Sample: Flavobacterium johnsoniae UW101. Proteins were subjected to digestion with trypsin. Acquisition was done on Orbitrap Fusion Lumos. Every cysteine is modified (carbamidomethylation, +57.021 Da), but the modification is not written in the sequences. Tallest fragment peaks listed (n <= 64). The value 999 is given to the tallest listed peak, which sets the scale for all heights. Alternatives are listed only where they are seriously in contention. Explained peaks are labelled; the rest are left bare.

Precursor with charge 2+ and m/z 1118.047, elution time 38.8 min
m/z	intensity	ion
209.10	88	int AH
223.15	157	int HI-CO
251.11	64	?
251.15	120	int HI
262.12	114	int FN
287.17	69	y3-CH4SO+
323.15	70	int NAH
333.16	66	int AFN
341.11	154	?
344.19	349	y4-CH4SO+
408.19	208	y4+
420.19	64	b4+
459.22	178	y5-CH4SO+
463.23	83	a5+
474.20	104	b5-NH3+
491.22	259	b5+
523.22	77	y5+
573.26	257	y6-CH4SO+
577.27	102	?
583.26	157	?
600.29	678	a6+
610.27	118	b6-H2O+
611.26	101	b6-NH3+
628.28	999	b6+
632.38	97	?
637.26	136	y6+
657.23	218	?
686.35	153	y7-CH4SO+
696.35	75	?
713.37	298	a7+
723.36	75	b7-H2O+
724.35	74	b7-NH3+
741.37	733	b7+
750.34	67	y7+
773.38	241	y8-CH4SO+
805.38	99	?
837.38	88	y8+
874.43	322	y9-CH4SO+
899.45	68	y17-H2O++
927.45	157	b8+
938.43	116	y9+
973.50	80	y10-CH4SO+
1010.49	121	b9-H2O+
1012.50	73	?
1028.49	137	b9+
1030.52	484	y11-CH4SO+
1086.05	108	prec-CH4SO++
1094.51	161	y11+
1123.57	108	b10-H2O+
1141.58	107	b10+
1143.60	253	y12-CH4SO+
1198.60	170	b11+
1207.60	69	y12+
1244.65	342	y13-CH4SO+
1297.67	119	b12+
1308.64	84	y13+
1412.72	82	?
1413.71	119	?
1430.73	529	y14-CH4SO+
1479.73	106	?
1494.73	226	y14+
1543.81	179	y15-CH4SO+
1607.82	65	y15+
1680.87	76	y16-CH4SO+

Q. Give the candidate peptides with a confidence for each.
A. {"SAFNAHIWTLGVTSLNDGGM[Oxidation]K": 0.99}

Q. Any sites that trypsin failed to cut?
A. Missed cleavages: none.

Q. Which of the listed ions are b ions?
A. b4, b5, b6, b7, b8, b9, b10, b11 and b12.

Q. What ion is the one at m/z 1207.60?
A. m/z 1207.60 is y12+: the last 12 residues (LGVTSLNDGGMK), charge 1+.

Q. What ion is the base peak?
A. Ion: b6+. m/z: 628.28. Corresponds to the first 6 residues (SAFNAH), charge 1+.